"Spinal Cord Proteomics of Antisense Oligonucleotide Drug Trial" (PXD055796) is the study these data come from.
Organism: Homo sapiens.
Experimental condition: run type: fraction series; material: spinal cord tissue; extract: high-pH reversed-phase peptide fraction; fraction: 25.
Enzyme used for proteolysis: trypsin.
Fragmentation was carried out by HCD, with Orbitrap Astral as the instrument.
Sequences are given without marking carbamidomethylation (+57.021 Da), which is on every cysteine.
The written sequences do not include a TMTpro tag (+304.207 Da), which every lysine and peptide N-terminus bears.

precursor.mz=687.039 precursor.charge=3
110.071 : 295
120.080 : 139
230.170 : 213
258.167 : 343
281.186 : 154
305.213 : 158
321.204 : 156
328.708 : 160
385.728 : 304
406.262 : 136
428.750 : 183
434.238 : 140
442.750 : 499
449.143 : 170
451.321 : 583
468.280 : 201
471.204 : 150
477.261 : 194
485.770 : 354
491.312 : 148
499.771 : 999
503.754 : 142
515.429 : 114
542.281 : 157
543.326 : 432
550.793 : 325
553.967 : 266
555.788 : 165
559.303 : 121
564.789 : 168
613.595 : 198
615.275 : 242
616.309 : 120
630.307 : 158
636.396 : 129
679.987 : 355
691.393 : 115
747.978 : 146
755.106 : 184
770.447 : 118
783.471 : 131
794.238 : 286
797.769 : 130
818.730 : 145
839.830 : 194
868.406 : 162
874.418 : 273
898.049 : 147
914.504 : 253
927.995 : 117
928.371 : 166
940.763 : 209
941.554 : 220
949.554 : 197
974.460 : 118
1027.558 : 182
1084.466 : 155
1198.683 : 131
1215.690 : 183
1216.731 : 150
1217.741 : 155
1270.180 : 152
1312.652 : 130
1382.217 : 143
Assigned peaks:
451.321	y1
636.396	y3
783.471	y4
914.504	y5
406.262	b1
543.326	b2
328.708	b3^2+
770.447	b4
385.728	b4^2+
442.750	b5^2+
499.771	b6^2+
434.238	b5-NH3^2+
564.789	b7-NH3^2+
630.307	b8-NH3^2+
110.071	immonium H
120.080	immonium F
305.213	intact tag
Candidate peptides:
#1 THLNNNFMFGQK [99%]
Mods: only the fixed ones; Theoretical neutral mass: 2058.0966 Da; Explained intensity: 36%; Bond coverage: 10 of 11; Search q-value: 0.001; Protein: Heterogeneous nuclear ribonucleoprotein L (HNRNPL, P14866); Position in protein: 437-448; Taxon: Homo sapiens; Termini: one end was not made by the enzyme; Order taken from the database: G10-Q11